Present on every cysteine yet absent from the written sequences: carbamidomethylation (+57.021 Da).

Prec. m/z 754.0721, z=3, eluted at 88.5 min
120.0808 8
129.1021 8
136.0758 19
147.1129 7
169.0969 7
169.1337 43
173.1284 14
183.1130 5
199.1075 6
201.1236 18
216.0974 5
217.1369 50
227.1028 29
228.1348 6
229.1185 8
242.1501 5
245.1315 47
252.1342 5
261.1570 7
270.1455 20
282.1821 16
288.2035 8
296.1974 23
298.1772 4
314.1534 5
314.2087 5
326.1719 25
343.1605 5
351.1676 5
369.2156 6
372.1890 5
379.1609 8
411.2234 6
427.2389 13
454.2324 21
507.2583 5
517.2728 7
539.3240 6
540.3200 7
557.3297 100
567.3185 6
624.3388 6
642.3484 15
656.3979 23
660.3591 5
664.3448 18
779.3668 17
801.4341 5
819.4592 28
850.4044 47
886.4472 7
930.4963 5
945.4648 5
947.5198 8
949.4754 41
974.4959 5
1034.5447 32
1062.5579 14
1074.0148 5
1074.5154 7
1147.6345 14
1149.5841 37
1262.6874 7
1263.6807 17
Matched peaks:
147.1129 → y(1)
557.3297 → y(5)
656.3979 → y(6)
819.4592 → y(7)
947.5198 → y(8)
1034.5447 → y(9)
1147.6345 → y(10)
201.1236 → b(2)
660.3591 → b(7)
886.4472 → b(9)
129.1021 → y(1)-H2O
539.3240 → y(5)-H2O
930.4963 → y(8)-NH3
183.1130 → b(2)-H2O
270.1455 → b(3)-H2O
369.2156 → b(4)-H2O
642.3484 → b(7)-H2O
173.1284 → a(2)
282.1821 → PAL internal
326.1719 → VPE internal
379.1609 → SQY internal
411.2234 → PALE internal
454.2324 → PEVQ internal
136.0758 → immonium Y
Possible identities:
1. LSSVSSVPEVQLSQYVPALEK - near certain
PTMs: none
Formula: C101H166N24O34
Theoretical neutral mass: 2259.1998 Da
Error: -2.4 ppm
Cleavages seen: 10 of 20
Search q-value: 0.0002
Protein match: Eukaryotic translation initiation factor 3 subunit A (A0A3Q7HZS6)
Species: Solanum lycopersicum
Measured neutral mass: 2259.194 Da
Residues whose order the peaks leave open: L1-S2, S3-V7, P8-E9, V10-Q11, P17-E20

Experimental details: The biological material was derived from Solanum lycopersicum. Conditions of this sample: strain: Micro-Tom; material: stamens from 10 mm floral buds. Cleavage enzyme: trypsin. Instrument: Q Exactive.